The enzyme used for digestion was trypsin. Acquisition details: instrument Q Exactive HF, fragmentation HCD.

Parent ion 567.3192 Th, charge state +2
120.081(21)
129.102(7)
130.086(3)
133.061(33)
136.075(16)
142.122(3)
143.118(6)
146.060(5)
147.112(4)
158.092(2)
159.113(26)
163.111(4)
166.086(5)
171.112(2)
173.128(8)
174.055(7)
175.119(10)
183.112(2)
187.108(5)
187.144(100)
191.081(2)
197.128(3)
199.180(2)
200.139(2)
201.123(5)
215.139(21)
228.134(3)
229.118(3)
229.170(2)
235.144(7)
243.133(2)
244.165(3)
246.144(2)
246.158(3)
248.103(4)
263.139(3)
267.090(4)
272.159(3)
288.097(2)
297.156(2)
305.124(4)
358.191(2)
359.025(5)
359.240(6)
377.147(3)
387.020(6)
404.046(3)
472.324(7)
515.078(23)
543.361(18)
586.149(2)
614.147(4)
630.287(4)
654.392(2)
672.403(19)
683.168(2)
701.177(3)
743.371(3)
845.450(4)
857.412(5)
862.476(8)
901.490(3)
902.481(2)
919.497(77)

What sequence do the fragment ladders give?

The precursor, m/z 567.3192 with charge state 2+, has neutral mass 1132.624 Da.

The y series goes from the C-terminus, and its starting value is water plus a proton (19.018):
y1 175.119: +156.101 = R
y2 246.158: +71.039 = A
y3 359.240: +113.082 = L/I
y4 472.324: +113.084 = L/I
y5 543.361: +71.037 = A
y6 672.403: +129.042 = E
y7 862.476: +190.073 = W(+3.99)
y8 919.497: +57.021 = G
Spacing between the final y ion and MH+: 214.13 = perhaps L/I + T (order unknown)

b series, read from the N-terminus, starting from a proton (1.007):
b2 215.139: +214.132 = perhaps L/I + T (order unknown)
b3 272.159: +57.020 = G

Putting the steps together: <214.132>GW(+3.99)EALLAR. This is not a full sequence. I and L are not distinguished.

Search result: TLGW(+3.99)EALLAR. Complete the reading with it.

Gap 214.132 -> TL (214.132)
Whole peptide: calculated 1132.624 Da, measured 1132.624.

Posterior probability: 0.90
Labelled peaks: y1 at 175.119, y2 at 246.158, y3 at 359.240, y4 at 472.324, y5 at 543.361, y6 at 672.403, y7 at 862.476, y8 at 919.497, b2 at 215.139, b3 at 272.159, y1-NH3 at 158.092, y6-H2O at 654.392, y7-NH3 at 845.450, y8-H2O at 901.490, b2-H2O at 197.128, a2 at 187.144, a3 at 244.165, int(LG-CO) at 143.118, int(LG) at 171.112, int(GW(+3.99)) at 248.103, int(GW(+3.99)E) at 377.147